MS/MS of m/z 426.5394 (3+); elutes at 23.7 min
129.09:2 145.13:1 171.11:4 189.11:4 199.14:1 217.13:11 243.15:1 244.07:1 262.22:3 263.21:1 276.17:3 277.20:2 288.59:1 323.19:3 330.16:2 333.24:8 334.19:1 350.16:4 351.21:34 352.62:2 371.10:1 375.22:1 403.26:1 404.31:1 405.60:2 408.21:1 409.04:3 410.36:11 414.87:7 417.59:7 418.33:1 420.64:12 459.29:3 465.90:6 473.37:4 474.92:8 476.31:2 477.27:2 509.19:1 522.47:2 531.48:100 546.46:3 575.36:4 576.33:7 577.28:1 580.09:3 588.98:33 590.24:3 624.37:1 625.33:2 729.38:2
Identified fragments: y2 at 333.24, y4 at 576.33, y6²⁺ at 410.36, y7²⁺ at 474.92, y8²⁺ at 531.48, y9²⁺ at 588.98, b2 at 217.13, b4 at 459.29, b6²⁺ at 351.21, b8²⁺ at 473.37, y1-H2O at 129.09, a2 at 189.11, p-H2O³⁺ at 420.64, y4 13C at 577.28
Interpretation: TDLEDKNEWK
Chance of being right: 0.99
Formula: C55H84N14O21
Error: +2.2 ppm
Explained intensity: 73%
Backbone bonds with an ion: 6 of 9
Protein match: Vesicular integral-membrane protein VIP36 (LMAN2, Q12907)
Location: 228-237
Protein's organism: Homo sapiens
Measured neutral mass: 1276.596 Da
Order not fixed by the main ion series: D5-K6, N7-E8, W9-K10

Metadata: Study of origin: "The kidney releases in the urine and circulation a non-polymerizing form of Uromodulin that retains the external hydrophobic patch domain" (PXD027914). The sample derives from Homo sapiens. The protease used was trypsin. Which fragmentation method? CID. MS2 resolution: low (0.5 m/z tolerance).